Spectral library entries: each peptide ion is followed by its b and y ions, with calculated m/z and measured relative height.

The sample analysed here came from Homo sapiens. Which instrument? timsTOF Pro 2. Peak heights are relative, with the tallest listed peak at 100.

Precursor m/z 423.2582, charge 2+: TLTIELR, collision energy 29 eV
417.2456 48 y_3
530.3297 52 y_4
631.3774 100 y_5
671.3974 45 b_6
744.4614 52 y_6

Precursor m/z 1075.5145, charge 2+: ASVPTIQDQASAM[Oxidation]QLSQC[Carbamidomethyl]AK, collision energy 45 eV
378.1806 92 y_3
506.2391 77 y_4
593.2712 100 y_5
697.3879 15 b_7
706.3552 36 y_6
812.4149 45 b_8
834.4138 89 y_7
981.4492 36 y_8
1011.5106 57 b_10
1338.6140 58 y_12

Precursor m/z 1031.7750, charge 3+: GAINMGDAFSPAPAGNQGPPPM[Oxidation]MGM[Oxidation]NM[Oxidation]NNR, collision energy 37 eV
289.1619 46 y_2
622.2380 100 y_10²⁺
664.2831 15 y_5
719.2907 29 y_12²⁺
747.8015 57 y_13²⁺
868.3400 38 y_7
877.3873 39 b_9
964.4193 30 b_10
981.4079 73 y_18²⁺
1065.4528 35 y_20²⁺
1108.9689 27 y_21²⁺
1132.5092 27 b_12
1182.5031 56 y_22²⁺
1340.5214 28 y_11

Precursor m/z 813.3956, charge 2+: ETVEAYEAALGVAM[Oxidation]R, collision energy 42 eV
322.1544 100 y_2
330.1660 73 b_3
393.1915 52 y_3
459.2086 63 b_4
530.2457 75 b_5
549.2814 96 y_5
662.3654 62 y_6
693.3090 39 b_6
733.4025 35 y_7
804.4396 75 y_8
822.3516 68 b_7
933.4822 58 y_9
964.4258 52 b_9
1096.5455 45 y_10
1167.5826 44 y_11
1395.6937 38 y_13

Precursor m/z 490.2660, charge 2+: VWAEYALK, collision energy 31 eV
331.2340 58 y_3
486.2347 68 b_4
494.2973 60 y_4
623.3399 48 y_5
694.3770 88 y_6
880.4564 100 y_7

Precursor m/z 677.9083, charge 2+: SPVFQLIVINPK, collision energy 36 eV
244.1656 46 y_2
284.1605 40 b_3
431.2289 100 b_4
471.2926 61 y_4
559.2875 11 b_5
570.3610 52 y_5
672.3715 22 b_6
683.4450 47 y_6
796.5291 59 y_7
884.5240 24 b_8
924.5877 61 y_8
1071.6561 37 y_9

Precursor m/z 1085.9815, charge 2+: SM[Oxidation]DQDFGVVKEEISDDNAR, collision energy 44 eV
246.1561 100 y_2
360.1990 45 y_3
475.2259 47 y_4
478.1602 70 b_4
593.1872 57 b_5
677.2849 84 y_6
740.2556 31 b_6
790.3690 83 y_7
919.4116 60 y_8
995.4139 34 b_9
1048.4541 69 y_9
1176.5491 49 y_10
1431.7074 37 y_13
1696.7371 46 b_15

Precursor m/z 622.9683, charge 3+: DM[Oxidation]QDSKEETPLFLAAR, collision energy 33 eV
263.0696 26 b_2
317.1932 35 y_3
391.1282 51 b_3
394.2449 52 y_7²⁺
425.6660 29 b_7²⁺
430.2773 72 y_4
444.7687 32 y_8²⁺
490.1873 32 b_8²⁺
506.1552 2 b_4
540.7111 36 b_9²⁺
577.3456 100 y_5
589.2375 34 b_10²⁺
593.1872 19 b_5
645.7795 29 b_11²⁺
681.3748 28 y_12²⁺
690.4297 100 y_6
719.3138 20 b_12²⁺
721.2821 23 b_6
738.8883 18 y_13²⁺
787.4825 66 y_7
802.9175 34 y_14²⁺
850.3247 22 b_7
888.5302 26 y_8
979.3673 17 b_8
1017.5728 15 y_9
1080.4150 46 b_9
1146.6154 33 y_10

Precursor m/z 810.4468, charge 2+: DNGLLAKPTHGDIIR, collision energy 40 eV
230.0771 100 b_2
287.0986 54 b_3
400.1827 78 b_4
401.2871 65 y_3
513.2667 55 b_5
516.3140 48 y_4
584.3038 50 b_6
710.3944 52 y_6
712.3988 45 b_7
811.4421 69 y_7
908.4948 85 y_8
910.4993 34 b_9
1036.5898 28 y_9
1047.5582 41 b_10
1107.6270 16 y_10
1220.7109 49 y_11

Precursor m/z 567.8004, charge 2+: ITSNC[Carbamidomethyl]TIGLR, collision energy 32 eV
215.1390 63 b_2
288.2030 98 y_2
345.2245 100 y_3
458.3085 78 y_4
559.3562 51 y_5
677.2923 59 b_6
719.3869 56 y_6
833.4298 71 y_7
920.4619 40 y_8
1021.5095 51 y_9

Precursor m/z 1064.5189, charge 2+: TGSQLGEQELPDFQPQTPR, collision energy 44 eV
487.2511 57 b_5
598.3307 100 y_5
726.3893 24 y_6
930.4163 71 b_9
1043.5004 36 b_10
1085.5375 43 y_9

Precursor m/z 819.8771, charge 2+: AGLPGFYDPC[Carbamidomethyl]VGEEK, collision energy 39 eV
276.1554 52 y_2
396.2242 3 b_5
462.2195 53 y_4
543.2925 100 b_6
561.2878 27 y_5
706.3559 55 b_7
818.3713 41 y_7
821.3828 32 b_8
933.3983 38 y_8
1096.4615 56 y_9
1243.5299 24 y_10
1300.5514 21 y_11
1397.6042 35 y_12